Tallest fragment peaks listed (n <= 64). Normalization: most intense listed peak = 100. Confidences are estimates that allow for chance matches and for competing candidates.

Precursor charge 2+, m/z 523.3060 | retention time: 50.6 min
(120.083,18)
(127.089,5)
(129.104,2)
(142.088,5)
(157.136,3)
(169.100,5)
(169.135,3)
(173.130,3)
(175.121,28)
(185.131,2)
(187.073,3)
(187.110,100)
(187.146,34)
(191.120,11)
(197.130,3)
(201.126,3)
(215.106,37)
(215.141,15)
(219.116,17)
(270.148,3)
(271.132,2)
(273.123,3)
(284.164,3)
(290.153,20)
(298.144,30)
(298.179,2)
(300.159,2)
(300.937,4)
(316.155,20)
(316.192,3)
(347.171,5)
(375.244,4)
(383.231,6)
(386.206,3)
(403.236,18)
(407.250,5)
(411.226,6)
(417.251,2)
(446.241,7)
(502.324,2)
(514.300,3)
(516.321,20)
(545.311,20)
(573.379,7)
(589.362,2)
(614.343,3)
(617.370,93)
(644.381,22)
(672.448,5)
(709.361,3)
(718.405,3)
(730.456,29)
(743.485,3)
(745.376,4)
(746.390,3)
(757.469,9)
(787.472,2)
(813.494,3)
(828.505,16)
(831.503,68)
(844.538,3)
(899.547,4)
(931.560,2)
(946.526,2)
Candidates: {"DVTITLIDR": "99%"}
Modified residues: none; Calculated monoisotopic mass: 1044.5815 Da; Precursor error: +15.2 ppm; Residues whose order the peaks leave open: D1-V2
Fragment assignments: 173.130: int. VT-CO | 175.121: y1 | 187.110: a2 | 187.146: int. TI-CO | 197.130: int. TI-H2O | 201.126: int. VT | 215.106: b2 | 215.141: int. TI | 273.123: y2-NH3 | 290.153: y2 | 298.144: b3-H2O | 298.179: int. TIT-H2O | 316.155: b3 | 316.192: int. TIT | 386.206: y3-NH3 | 403.236: y3 | 407.250: y7-H2O 2+ | 411.226: b4-H2O | 514.300: parent-H2O 2+ | 516.321: y4 | 617.370: y5 | 730.456: y6 | 813.494: y7-H2O | 831.503: y7
Probably mixed in: FAALVVVGDR, 2+, precursor 523.81. Ions: 219.116: b2 | 347.171: y3 | 446.241: y4 | 545.311: y5 | 644.381: y6 | 757.469: b8 | 828.505: y8 | 899.547: y9

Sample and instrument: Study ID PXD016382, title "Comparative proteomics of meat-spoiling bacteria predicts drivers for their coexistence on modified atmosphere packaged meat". Sample conditions: material: bacterial cells; medium: meat simulation medium; time: exponential growth phase. The proteins had been digested by trypsin. Which instrument and fragmentation? Q Exactive HF-X and HCD.